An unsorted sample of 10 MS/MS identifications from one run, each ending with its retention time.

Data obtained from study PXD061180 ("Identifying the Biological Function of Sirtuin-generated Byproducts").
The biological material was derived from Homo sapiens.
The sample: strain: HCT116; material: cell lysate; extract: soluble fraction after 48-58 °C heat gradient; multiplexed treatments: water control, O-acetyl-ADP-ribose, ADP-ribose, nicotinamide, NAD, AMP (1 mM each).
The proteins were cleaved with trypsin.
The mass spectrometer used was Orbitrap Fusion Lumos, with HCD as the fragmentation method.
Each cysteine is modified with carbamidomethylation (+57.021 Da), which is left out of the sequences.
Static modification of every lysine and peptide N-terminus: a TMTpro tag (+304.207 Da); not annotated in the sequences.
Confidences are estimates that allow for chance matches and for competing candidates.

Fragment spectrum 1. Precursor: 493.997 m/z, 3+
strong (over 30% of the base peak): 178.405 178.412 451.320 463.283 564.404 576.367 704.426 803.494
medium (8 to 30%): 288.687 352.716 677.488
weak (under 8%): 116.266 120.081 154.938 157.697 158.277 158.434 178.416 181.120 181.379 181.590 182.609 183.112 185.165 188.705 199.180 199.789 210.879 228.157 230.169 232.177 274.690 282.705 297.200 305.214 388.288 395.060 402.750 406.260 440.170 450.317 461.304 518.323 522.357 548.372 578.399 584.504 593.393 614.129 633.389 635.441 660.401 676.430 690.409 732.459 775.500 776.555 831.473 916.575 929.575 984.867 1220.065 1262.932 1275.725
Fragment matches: 704.426 [b4+], 564.404 [y2+], 451.320 [y1+], 576.367 [b3+], 463.283 [b2+], 803.494 [b5+], 677.488 [y3+], 676.430 [a4+], 548.372 [a3+], 776.555 [y4+], 775.500 [a5+], 406.260 [b1+], 305.214 [whole tag], 282.705 [y2++], 916.575 [b6+]
First choice: TGIQVLLK - 99%
Eluted at 66.0 min

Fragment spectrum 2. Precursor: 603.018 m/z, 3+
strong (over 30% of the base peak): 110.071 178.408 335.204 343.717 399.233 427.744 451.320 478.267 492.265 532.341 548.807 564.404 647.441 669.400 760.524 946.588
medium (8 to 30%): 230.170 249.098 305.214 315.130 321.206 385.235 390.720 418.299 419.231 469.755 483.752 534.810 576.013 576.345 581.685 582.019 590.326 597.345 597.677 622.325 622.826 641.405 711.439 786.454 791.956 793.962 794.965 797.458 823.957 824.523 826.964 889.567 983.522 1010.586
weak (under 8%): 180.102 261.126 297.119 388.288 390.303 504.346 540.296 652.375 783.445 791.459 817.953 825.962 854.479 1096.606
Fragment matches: 492.265 [b6++], 451.320 [y1+], 532.341 [b2+], 564.404 [y2+], 669.400 [b3+], 399.233 [b4++], 647.441 [y3-CH4SO+], 427.744 [b5++], 335.204 [b3++], 110.071 [Imm-H], 946.588 [y6-CH4SO+], 548.807 [b7++], 760.524 [y4-CH4SO+], 483.752 [b6-NH3++], 641.405 [a3+], 711.439 [y3+], 418.299 [b1+], 1010.586 [y6+], 622.826 [b8++ iso1], 824.523 [y4+], 622.325 [b8++], 983.522 [b6+], 305.214 [whole tag], 390.720 [b4-NH3++], 581.685 [precursor-CH4SO+++], 419.231 [b5-NH3++], 597.677 [precursor-NH3+++ iso1], 315.130 [internal QGE], 797.458 [b4+], 597.345 [precursor-NH3+++], 889.567 [y5-CH4SO+], 540.296 [b7-NH3++], 652.375 [b3-NH3+], 504.346 [a2+], 854.479 [b5+], 390.303 [a1+], 297.119 [internal QGE-H2O], 261.126 [internal LM[+15.9949]], 1096.606 [b7+]
First choice: LNHQGELM[+15.9949]LK - 99%
Eluted at 23.7 min

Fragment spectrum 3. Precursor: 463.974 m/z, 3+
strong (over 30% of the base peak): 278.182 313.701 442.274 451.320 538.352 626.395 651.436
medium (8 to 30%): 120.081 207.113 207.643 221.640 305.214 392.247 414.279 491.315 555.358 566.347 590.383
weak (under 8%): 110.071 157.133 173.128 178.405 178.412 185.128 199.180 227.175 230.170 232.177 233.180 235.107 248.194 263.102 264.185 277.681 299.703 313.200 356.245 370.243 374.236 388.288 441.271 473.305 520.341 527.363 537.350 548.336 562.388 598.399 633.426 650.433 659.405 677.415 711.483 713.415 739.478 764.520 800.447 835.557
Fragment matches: 442.274 [b1+], 538.352 [y2+], 313.701 [b3++], 278.182 [b2++], 626.395 [b3+], 651.436 [y3+], 451.320 [y1+], 221.640 [b1++], 555.358 [b2+], 414.279 [a1+], 305.214 [whole tag], 764.520 [y4+], 739.478 [b4+], 157.133 [internal LA-CO], 370.243 [b4++], 199.180 [internal IL-CO], 598.399 [a3+], 527.363 [a2+], 835.557 [y5+], 185.128 [internal LA], 520.341 [y2-H2O+], 633.426 [y3-H2O+], 110.071 [Imm-H], 537.350 [b2-H2O+], 711.483 [a4+], 227.175 [internal IL]
First choice: HLAILSK - 99%
Eluted at 32.1 min

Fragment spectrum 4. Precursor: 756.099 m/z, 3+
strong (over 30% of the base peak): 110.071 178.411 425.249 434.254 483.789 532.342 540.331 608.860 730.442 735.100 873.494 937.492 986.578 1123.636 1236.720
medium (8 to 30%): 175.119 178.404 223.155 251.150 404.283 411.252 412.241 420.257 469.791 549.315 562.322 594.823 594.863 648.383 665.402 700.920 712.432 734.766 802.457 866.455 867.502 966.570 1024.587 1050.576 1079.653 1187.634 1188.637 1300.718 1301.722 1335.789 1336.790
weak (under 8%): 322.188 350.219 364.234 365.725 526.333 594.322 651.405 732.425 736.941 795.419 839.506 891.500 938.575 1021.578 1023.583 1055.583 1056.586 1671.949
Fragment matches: 434.254 [b5++], 483.789 [b6++], 873.494 [y9-CH4SO+], 110.071 [Imm-H], 1123.636 [y11-CH4SO+], 986.578 [y10-CH4SO+], 730.442 [b4+], 540.331 [b7++], 425.249 [b5-H2O++], 532.342 [b2+], 1236.720 [y12-CH4SO+], 937.492 [y9+], 608.860 [b8++], 867.502 [b5+], 966.570 [b6+], 1188.637 [y11+ iso1], 251.150 [internal IH], 802.457 [y8-CH4SO+], 1187.634 [y11+], 1050.576 [y10+], 1079.653 [b7+], 404.283 [b1+], 712.432 [b4-H2O+], 665.402 [b9++], 223.155 [internal IH-CO], 1301.722 [y12+ iso1], 1300.718 [y12+], 866.455 [y8+], 700.920 [b10++], 549.315 [y5+], 175.119 [y1+], 594.823 [y11++ iso1], 648.383 [y6+], 1336.790 [y13-CH4SO+ iso1], 734.766 [precursor-CH4SO+++], 562.322 [y11-CH4SO++], 1335.789 [y13-CH4SO+], 594.322 [y11++], 839.506 [a5+], 364.234 [internal IHL], 350.219 [internal HVI], 938.575 [a6+], 322.188 [y2+], 795.419 [y7+]
First choice: VQPTHVIHLAAM[+15.9949]VGGLFR - 99%
Eluted at 77.0 min

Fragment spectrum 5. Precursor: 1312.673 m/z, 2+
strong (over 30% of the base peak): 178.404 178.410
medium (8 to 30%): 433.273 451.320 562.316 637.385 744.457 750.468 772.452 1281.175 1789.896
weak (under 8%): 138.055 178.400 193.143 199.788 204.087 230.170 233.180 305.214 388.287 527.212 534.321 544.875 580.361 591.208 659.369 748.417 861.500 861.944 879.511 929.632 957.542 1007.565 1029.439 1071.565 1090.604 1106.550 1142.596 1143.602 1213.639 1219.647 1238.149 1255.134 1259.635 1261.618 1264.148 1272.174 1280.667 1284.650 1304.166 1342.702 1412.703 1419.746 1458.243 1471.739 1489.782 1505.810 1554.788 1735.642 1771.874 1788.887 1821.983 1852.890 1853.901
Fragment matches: 772.452 [b4+], 562.316 [b2+], 637.385 [y3+], 451.320 [y1+], 433.273 [b1+], 744.457 [a4+], 1789.896 [y14-CH4SO+ iso1], 750.468 [y4+], 1071.565 [b7+], 1788.887 [y14-CH4SO+], 659.369 [b3+], 534.321 [a2+], 879.511 [y5+], 1489.782 [y11-CH4SO+], 1219.647 [y8-CH4SO+], 1090.604 [y7-CH4SO+], 1007.565 [y6+], 861.500 [y5-H2O+], 1304.166 [precursor-NH3++], 1213.639 [b9+], 305.214 [whole tag], 1143.602 [b8+ iso1], 1852.890 [y14+], 580.361 [y2+], 1280.667 [precursor-CH4SO++], 1142.596 [b8+]
First choice: QEPIPSDAAQEM[+15.9949]QELGEK - 99%
Eluted at 30.4 min

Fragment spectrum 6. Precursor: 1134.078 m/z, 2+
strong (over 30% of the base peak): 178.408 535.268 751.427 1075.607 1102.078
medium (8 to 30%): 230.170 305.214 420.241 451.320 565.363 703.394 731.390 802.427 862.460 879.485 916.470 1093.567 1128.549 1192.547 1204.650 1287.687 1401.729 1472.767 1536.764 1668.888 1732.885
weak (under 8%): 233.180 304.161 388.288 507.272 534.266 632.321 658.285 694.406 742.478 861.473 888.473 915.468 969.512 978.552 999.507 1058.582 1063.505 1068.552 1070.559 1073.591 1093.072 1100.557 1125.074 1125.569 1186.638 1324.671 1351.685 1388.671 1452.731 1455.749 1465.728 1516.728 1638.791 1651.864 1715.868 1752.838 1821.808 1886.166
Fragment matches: 535.268 [b2+], 1075.607 [y7+], 1102.078 [precursor-CH4SO++], 751.427 [y4+], 731.390 [b4+], 1668.888 [y13-CH4SO+], 420.241 [b1+], 1128.549 [b8-CH4SO+], 802.427 [b5+], 879.485 [y5+], 565.363 [y2+], 916.470 [b6+], 1192.547 [b8+], 451.320 [y1+], 703.394 [a4+], 1472.767 [y11-CH4SO+], 1732.885 [y13+], 1536.764 [y11+], 1401.729 [y10-CH4SO+], 1204.650 [y8+], 862.460 [y5-NH3+], 305.214 [whole tag], 1287.687 [y9-CH4SO+], 1324.671 [b10-CH4SO+], 1125.569 [precursor-NH3++], 999.507 [b7-CH4SO+], 1465.728 [y10+], 694.406 [y3+], 632.321 [b3+], 1063.505 [b7+], 1058.582 [y7-NH3+], 1388.671 [b10+], 1186.638 [y8-H2O+], 1452.731 [b11-CH4SO+], 888.473 [a6+], 1351.685 [y9+], 1125.074 [precursor-H2O++], 1516.728 [b11+], 978.552 [y6+], 861.473 [y5-H2O+], 1715.868 [y13-NH3+], 507.272 [a2+], 1638.791 [b13-CH4SO+], 658.285 [internal PVANM[+15.9949]E], 1752.838 [b14-CH4SO+]
First choice: DDPVANM[+15.9949]EPVQGENK - 99%
Eluted at 16.5 min

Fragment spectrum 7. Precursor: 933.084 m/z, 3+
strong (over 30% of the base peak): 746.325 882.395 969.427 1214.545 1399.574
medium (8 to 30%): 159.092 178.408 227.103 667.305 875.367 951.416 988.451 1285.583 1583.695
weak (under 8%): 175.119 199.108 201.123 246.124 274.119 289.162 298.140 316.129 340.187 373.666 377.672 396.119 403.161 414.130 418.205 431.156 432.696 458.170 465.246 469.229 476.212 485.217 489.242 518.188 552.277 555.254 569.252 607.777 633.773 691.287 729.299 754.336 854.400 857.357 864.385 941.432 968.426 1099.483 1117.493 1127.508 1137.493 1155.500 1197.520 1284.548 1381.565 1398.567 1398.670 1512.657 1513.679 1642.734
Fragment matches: 1214.545 [y10+], 746.325 [y6+], 1399.574 [b9+], 969.427 [b6+], 882.395 [b5+], 1285.583 [y11+], 159.092 [Imm-W], 951.416 [b6-H2O+], 988.451 [y8+], 875.367 [y7+], 227.103 [internal PE], 667.305 [b3+], 1583.695 [b11+], 754.336 [b4+], 607.777 [y10++], 274.119 [internal SW], 1512.657 [b10+], 1117.493 [y9+], 431.156 [internal WED], 1155.500 [b7+], 518.188 [internal SWED], 289.162 [y2+], 469.229 [internal PEIE], 199.108 [internal PE-CO], 1284.548 [b8+], 340.187 [internal PEI], 465.246 [b1+], 729.299 [y6-NH3+], 246.124 [internal SW-CO], 1197.520 [y10-NH3+], 864.385 [b5-H2O+], 854.400 [a5+], 316.129 [internal WE], 1137.493 [b7-H2O+], 373.666 [y6++], 1398.670 [y12+], 175.119 [y1+], 403.161 [internal SWE], 489.242 [y4+], 552.277 [b2+], 1127.508 [a7+], 941.432 [a6+], 298.140 [internal APE], 857.357 [y7-H2O+], 458.170 [internal EPCA], 1642.734 [y14+], 1099.483 [y9-H2O+], 1381.565 [b9-H2O+], 418.205 [y3+]
First choice: CSDSQSWEDIAPEIEPCAENR - 99%
Eluted at 52.7 min

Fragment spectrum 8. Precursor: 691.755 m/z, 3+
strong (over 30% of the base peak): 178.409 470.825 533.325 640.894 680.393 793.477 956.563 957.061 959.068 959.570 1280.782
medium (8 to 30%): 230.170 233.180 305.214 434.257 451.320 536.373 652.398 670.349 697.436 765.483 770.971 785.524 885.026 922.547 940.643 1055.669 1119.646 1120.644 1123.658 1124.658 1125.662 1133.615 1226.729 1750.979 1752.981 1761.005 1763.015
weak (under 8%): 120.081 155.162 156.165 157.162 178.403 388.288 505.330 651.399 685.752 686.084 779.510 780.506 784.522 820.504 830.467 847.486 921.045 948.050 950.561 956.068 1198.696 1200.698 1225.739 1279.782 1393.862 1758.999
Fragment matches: 793.477 [b4+], 680.393 [b3+], 1280.782 [y6+], 640.894 [y6++], 470.825 [y3++], 533.325 [b2+], 434.257 [b1+], 1133.615 [b7+], 451.320 [y1+], 940.643 [y3+], 305.214 [whole tag], 697.436 [y7++], 765.483 [a4+], 1055.669 [y4+], 652.398 [a3+], 770.971 [y8++], 686.084 [precursor-NH3+++], 505.330 [a2+], 830.467 [internal PQDGK], 820.504 [y9++], 120.081 [Imm-F], 685.752 [precursor-H2O+++], 1393.862 [y7+]
First choice: EVFIPQDGKK - 99%
Eluted at 31.9 min

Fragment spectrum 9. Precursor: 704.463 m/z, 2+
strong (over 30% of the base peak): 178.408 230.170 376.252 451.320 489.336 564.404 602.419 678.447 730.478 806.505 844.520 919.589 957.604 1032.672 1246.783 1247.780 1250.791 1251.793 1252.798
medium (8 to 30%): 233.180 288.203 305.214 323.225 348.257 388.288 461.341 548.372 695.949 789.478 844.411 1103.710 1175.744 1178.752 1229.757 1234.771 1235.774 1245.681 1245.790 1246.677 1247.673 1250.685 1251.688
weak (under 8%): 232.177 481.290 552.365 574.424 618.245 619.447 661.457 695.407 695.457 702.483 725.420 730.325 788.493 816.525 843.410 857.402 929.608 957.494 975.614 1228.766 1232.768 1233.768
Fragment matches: 451.320 [y1+], 376.252 [b1+], 489.336 [b2+], 602.419 [b3+], 844.520 [b5+], 678.447 [y3+], 730.478 [b4+], 957.604 [b6+], 806.505 [y4+], 1032.672 [y6+], 564.404 [y2+], 919.589 [y5+], 305.214 [whole tag], 695.949 [precursor-NH3++], 789.478 [y4-NH3+], 348.257 [a1+], 461.341 [a2+], 816.525 [a5+], 929.608 [a6+], 574.424 [a3+], 788.493 [y4-H2O+], 702.483 [a4+], 695.457 [precursor-H2O++]
First choice: ALLQNLK - 99%
Eluted at 52.2 min

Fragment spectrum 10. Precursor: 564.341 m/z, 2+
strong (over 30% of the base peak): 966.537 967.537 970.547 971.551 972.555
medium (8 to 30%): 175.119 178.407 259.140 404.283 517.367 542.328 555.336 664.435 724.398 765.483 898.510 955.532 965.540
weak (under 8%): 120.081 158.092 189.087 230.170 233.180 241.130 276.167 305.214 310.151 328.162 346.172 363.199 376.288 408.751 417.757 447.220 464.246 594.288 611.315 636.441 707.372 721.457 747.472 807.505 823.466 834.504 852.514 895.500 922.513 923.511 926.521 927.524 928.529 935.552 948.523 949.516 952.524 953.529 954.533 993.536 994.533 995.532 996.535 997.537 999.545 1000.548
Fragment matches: 175.119 [y1+], 404.283 [b1+], 517.367 [b2+], 664.435 [b3+], 724.398 [y6+], 765.483 [b4+], 259.140 [y2-NH3+], 555.336 [precursor-H2O++], 376.288 [a1+], 158.092 [y1-NH3+], 834.504 [b5-H2O+], 611.315 [y5+], 852.514 [b5+], 120.081 [Imm-F], 346.172 [y3-NH3+], 363.199 [y3+], 464.246 [y4+], 305.214 [whole tag], 447.220 [y4-NH3+], 276.167 [y2+], 747.472 [b4-H2O+], 594.288 [y5-NH3+], 636.441 [a3+], 935.552 [b6-H2O+], 707.372 [y6-NH3+]
First choice: VLFTSTR - 99%
Eluted at 28.1 min